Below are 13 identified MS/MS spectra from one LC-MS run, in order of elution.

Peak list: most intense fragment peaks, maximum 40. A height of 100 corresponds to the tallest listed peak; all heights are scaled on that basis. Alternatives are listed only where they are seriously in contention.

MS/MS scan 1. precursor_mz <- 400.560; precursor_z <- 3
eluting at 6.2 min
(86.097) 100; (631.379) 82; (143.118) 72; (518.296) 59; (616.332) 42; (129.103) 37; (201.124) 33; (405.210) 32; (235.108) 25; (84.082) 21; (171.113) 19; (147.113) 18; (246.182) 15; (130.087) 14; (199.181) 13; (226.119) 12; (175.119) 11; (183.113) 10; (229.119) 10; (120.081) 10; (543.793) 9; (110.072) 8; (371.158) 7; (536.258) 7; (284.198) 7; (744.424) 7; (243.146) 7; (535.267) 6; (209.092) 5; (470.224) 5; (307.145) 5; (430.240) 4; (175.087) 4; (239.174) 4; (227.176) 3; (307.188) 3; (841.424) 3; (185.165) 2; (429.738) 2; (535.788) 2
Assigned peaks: 147.113 y1 +K, 246.182 y2 +V, 616.332 y6, 744.424 y7 +K, 429.738 y8^2 +N, 543.793 y10^2 +DL, 229.119 b2 +ID, 129.103 y1-H2O, 130.087 y1-NH3, 201.124 a2, 371.158 PSGE internal, 470.224 PSGEV internal, 84.082 immonium K-NH3, 86.097 immonium L/I
Candidate: IDLNKPSGEVK
Reliability: firm, 99%
Also possible: nothing close
Bonds covered: 7 of 10 | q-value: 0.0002 | Species: Helicobacter pylori
Likely also present: AVILTER (2+), giving 171.113 b2, 175.119 y1, 284.198 b3, 405.210 y3, 518.296 y4, 631.379 y5

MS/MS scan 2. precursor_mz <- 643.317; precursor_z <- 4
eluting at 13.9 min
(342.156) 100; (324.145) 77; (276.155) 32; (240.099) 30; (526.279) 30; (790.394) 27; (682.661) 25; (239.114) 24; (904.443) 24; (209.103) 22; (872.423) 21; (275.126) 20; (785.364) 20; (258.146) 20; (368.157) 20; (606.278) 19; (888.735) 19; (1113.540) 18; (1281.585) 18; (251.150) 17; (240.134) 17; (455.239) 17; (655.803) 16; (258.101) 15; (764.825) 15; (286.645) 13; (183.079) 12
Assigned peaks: 276.155 y2 +EK, 606.278 y5 +SQD, 790.394 y7 +LA, 904.443 y8 +N, 342.156 b3 +GFH, 455.239 b4 +L, 526.279 b5 +A, 258.146 y2-H2O, 324.145 b3-H2O, 209.103 HA internal, 251.150 HL internal
Candidate: GFHLAPSHEEKPQHANLASQDEK
Reliability: good, 90%
Also possible: nothing close
Bonds covered: 7 of 22 | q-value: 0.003 | Species: Helicobacter pylori

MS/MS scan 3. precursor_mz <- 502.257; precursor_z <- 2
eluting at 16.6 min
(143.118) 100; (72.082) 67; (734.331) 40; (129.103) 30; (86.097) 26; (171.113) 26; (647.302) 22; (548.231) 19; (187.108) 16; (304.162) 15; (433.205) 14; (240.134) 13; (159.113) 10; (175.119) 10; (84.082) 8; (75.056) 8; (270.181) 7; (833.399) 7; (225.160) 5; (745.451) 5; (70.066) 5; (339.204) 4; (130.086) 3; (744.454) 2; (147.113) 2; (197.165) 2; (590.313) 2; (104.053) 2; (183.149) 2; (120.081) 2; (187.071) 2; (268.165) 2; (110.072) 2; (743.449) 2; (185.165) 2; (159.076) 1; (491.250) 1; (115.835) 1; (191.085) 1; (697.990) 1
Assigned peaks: 175.119 y1 +R, 304.162 y2 +E, 433.205 y3 +E, 548.231 y4 +D, 647.302 y5 +V, 734.331 y6 +S, 833.399 y7 +V, 171.113 b2 +GI, 270.181 b3 +V, 339.204 b4-H2O, 143.118 a2, 159.113 VS-CO internal, 187.108 VS internal, 72.082 immonium V, 86.097 immonium L/I
Candidate: GIVSVDEER
Reliability: firm, 99%
Also possible: nothing close
Bonds covered: 7 of 8 | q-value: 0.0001

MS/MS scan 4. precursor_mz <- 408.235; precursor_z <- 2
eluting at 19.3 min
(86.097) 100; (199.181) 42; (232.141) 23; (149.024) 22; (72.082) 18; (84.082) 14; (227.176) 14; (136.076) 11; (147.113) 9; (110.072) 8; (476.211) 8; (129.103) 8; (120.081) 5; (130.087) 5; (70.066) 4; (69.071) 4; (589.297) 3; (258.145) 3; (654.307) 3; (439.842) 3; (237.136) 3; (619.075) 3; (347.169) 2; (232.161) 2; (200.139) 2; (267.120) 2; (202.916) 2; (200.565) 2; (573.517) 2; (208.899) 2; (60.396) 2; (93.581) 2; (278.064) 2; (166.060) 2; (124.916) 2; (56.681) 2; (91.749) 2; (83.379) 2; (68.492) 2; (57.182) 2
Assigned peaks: 232.141 y2 +GR, 347.169 y3 +D, 476.211 y4 +E, 589.297 y5 +I, 227.176 b2 +IL, 199.181 a2, 86.097 immonium L/I
Candidate: ILIEDGR
Reliability: good, 90%
Also possible: nothing close
Bonds covered: 4 of 6 | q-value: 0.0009 | Species: Helicobacter pylori

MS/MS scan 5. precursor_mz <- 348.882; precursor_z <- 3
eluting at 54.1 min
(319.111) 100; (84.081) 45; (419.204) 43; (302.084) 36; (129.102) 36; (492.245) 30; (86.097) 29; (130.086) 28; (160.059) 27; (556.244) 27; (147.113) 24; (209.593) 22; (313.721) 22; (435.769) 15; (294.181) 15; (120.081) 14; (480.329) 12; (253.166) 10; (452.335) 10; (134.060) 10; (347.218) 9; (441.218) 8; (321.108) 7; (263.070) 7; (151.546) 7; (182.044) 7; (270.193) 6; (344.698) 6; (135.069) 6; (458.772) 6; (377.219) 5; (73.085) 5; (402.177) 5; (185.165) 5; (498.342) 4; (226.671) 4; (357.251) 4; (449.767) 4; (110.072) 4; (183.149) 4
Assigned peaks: 147.113 y1 +K, 357.251 y3 +PL, 313.721 y5^2 +LR, 419.204 b3 +RFD, 344.698 b5^2 +LR, 449.767 b7^2 +PL, 129.102 y1-H2O, 130.086 y1-NH3, 435.769 y7-H2O^2, 402.177 b3-NH3, 480.329 LRPL internal, 84.081 immonium K-NH3, 86.097 immonium L/I, 120.081 immonium F
Candidate: RFDLRPLK
Reliability: good, 90%
Also possible: nothing close
Bonds covered: 3 of 7 | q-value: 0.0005

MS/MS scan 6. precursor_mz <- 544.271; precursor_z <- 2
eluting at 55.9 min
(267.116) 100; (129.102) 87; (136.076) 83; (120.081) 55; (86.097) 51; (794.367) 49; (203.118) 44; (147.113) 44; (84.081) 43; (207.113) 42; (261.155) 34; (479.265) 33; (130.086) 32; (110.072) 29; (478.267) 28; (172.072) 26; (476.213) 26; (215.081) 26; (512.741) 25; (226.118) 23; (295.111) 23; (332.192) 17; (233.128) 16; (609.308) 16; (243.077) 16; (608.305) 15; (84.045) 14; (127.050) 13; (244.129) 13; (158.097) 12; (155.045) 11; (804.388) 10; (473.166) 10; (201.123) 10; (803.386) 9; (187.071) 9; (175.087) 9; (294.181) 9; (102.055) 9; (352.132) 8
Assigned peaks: 147.113 y1 +K, 294.181 y2 +F, 478.267 y4 +PS, 609.308 y5 +M, 803.386 y7 +GH, 172.072 b2 +GN, 794.367 b8, 129.102 y1-H2O, 130.086 y1-NH3, 155.045 b2-NH3, 84.081 immonium K-NH3, 86.097 immonium L/I, 110.072 immonium H, 120.081 immonium F
Candidate: GNIGHMPSFK
Reliability: firm, 99%
Also possible: nothing close
Bonds covered: 6 of 9 | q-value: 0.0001

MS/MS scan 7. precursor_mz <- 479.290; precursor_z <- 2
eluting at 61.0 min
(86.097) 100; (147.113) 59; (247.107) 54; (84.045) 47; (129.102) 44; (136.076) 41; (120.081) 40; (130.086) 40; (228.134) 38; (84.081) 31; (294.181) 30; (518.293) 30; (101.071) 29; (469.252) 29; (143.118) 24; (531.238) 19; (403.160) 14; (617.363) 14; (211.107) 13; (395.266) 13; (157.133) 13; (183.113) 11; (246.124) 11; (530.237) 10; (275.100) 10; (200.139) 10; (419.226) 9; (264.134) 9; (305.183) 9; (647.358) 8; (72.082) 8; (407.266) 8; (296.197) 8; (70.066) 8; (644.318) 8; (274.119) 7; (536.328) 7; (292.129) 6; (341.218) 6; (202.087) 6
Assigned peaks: 147.113 y1 +K, 305.183 y3 +TG, 419.226 y4 +N, 518.293 y5 +V, 617.363 y6 +V, 228.134 b2 +LN, 341.218 b3 +L, 129.102 y1-H2O, 130.086 y1-NH3, 211.107 b2-NH3, 200.139 a2, 72.082 immonium V, 84.081 immonium K-NH3, 86.097 immonium L/I
Candidate: LNLVVNTGK
Reliability: firm, 99%
Also possible: nothing close
Bonds covered: 6 of 8 | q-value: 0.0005

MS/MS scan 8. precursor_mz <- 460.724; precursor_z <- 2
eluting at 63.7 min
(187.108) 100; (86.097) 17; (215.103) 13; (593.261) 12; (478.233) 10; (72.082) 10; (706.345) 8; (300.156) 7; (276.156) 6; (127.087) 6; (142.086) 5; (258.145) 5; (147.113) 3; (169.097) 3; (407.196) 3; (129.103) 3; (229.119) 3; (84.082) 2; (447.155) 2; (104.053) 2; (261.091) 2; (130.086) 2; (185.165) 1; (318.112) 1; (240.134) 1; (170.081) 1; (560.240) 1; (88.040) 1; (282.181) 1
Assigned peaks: 147.113 y1 +K, 276.156 y2 +E, 407.196 y3 +M, 478.233 y4 +A, 593.261 y5 +D, 706.345 y6 +I, 215.103 b2 +DV, 129.103 y1-H2O, 130.086 y1-NH3, 258.145 y2-H2O, 88.040 a1, 187.108 a2, 229.119 ID internal, 261.091 ME internal, 300.156 IDA internal, 318.112 DAM internal, 447.155 DAME internal, 72.082 immonium V, 84.082 immonium K-NH3, 86.097 immonium L/I, 104.053 immonium M
Candidate: DVIDAMEK
Reliability: firm, 99%
Also possible: nothing close
Bonds covered: 6 of 7 | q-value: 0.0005

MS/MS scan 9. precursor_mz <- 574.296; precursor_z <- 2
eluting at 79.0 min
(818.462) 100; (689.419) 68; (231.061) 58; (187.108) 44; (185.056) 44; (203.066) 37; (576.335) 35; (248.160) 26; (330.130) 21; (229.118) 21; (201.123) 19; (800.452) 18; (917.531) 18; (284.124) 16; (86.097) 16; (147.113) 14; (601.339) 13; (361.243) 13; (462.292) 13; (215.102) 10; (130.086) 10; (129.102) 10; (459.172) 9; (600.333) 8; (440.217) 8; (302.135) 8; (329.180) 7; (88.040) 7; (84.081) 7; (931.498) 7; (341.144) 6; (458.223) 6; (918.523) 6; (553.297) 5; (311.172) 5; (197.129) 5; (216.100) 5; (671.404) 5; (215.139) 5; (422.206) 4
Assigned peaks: 147.113 y1 +K, 248.160 y2 +T, 361.243 y3 +L, 462.292 y4 +T, 576.335 y5 +N, 689.419 y6 +L, 818.462 y7 +E, 917.531 y8 +V, 231.061 b2 +DD, 330.130 b3 +V, 459.172 b4 +E, 129.102 y1-H2O, 130.086 y1-NH3, 671.404 y6-H2O, 800.452 y7-H2O, 88.040 a1, 203.066 a2, 302.135 a3, 187.108 DV-CO internal, 197.129 TL-H2O internal, 201.123 VE-CO internal, 215.102 DV internal, 215.139 TL internal, 216.100 NT internal, 229.118 VE internal, 311.172 LNT-H2O internal, 329.180 LNT internal, 458.223 ELNT internal, 84.081 immonium K-NH3, 86.097 immonium L/I
Candidate: DDVELNTLTK
Reliability: firm, 99%
Also possible: nothing close
Bonds covered: 8 of 9 | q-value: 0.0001

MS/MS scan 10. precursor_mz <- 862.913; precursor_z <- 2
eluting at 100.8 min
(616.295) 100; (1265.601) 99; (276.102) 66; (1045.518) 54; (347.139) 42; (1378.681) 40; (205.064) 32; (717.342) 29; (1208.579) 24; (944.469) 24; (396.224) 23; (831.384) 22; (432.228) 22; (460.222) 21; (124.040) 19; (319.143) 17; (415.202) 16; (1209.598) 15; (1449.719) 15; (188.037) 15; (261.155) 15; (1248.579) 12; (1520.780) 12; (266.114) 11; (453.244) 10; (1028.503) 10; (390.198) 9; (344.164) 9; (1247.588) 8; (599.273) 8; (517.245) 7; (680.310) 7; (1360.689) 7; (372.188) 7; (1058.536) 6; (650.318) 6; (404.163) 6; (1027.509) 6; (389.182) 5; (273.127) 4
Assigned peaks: 261.155 y2 +NK, 390.198 y3 +E, 616.295 y5 +PE, 717.342 y6 +T, 831.384 y7 +N, 944.469 y8 +L, 1045.518 y9 +T, 1208.579 y10 +Y, 1265.601 y11 +G, 1378.681 y12 +L, 1449.719 y13 +A, 205.064 b2 +GM(ox), 276.102 b3 +A, 347.139 b4 +A, 460.222 b5 +L, 517.245 b6 +G, 680.310 b7 +Y, 372.188 y3-H2O, 599.273 y5-NH3, 1027.509 y9-H2O, 1247.588 y11-H2O, 1248.579 y11-NH3, 396.224 b5-CH4SO, 453.244 b6-CH4SO, 319.143 a4, 432.228 a5
Candidate: GM(ox)AALGYTLNTPEENK
Reliability: firm, 99%
Also possible: nothing close
Bonds covered: 12 of 15 | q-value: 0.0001 | Species: Helicobacter pylori

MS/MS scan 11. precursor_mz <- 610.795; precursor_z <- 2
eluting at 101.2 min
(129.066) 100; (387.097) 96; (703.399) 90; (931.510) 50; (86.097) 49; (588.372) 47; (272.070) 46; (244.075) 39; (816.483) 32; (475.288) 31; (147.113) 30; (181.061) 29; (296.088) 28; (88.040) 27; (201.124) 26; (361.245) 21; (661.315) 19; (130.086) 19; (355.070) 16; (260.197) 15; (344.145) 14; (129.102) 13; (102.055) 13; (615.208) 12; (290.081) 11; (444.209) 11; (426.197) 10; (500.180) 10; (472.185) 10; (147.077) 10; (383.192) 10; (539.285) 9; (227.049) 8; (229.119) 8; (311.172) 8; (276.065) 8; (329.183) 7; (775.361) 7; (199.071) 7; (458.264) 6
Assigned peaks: 147.113 y1 +K, 260.197 y2 +I, 361.245 y3 +T, 475.288 y4 +N, 588.372 y5 +L, 703.399 y6 +D, 816.483 y7 +L, 931.510 y8 +D, 290.081 b2 +EC(cam), 129.102 y1-H2O, 130.086 y1-NH3, 458.264 y4-NH3, 272.070 b2-H2O, 387.097 b3-H2O, 500.180 b4-H2O, 615.208 b5-H2O, 102.055 a1, 201.124 DL-CO internal, 229.119 DL internal, 276.065 C(cam)D internal, 311.172 LNT-H2O internal, 329.183 LNT internal, 344.145 DLD internal, 444.209 DLNT internal, 86.097 immonium L/I, 88.040 immonium D
Candidate: EC(cam)DLDLNTIK
Reliability: firm, 99%
Also possible: nothing close
Bonds covered: 8 of 9 | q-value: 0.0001 | Species: Helicobacter pylori

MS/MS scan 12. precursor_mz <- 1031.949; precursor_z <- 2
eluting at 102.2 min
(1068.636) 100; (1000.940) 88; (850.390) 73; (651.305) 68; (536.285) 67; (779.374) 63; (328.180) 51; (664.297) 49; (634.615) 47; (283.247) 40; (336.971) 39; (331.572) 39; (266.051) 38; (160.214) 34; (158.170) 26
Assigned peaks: 664.297 y5, 536.285 b5, 651.305 b6 +D, 779.374 b8 +GA, 850.390 b9 +A
Candidate: IGEVHDGAATM(ox)DWMEQEK
Reliability: good, 85%
Also possible: nothing close
Bonds covered: 5 of 17 | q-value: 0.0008 | Species: Helicobacter pylori

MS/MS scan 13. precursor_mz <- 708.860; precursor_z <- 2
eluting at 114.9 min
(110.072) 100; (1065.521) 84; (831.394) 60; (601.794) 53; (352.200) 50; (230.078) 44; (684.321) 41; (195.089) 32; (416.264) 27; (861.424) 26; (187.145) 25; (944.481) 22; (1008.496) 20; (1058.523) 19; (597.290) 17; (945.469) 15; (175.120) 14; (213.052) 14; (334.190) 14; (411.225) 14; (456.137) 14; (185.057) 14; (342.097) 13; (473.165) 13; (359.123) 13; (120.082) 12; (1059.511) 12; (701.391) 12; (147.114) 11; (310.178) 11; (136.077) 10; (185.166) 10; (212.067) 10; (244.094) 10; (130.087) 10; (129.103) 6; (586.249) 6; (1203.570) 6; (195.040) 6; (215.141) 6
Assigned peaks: 175.120 y1 +R, 416.264 y3 +QL, 701.391 y6 +VAD, 861.424 y7 +C(cam), 1008.496 y8 +F, 1065.521 y9 +G, 601.794 y10^2 +H, 215.141 b2 +TL, 352.200 b3 +H, 334.190 b3-H2O, 187.145 a2, 195.089 HG internal, 244.094 DQ internal, 110.072 immonium H, 120.082 immonium F
Candidate: TLHGFC(cam)VADQLR
Reliability: firm, 99%
Also possible: nothing close
Bonds covered: 7 of 11 | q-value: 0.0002 | Species: Helicobacter pylori

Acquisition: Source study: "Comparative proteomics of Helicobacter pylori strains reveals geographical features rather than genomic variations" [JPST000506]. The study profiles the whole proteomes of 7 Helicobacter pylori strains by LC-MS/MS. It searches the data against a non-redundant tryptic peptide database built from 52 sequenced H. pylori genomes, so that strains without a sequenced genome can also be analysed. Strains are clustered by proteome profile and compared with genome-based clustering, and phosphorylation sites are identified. The sample: organism: Helicobacter pylori. Peptides were produced with trypsin as the protease.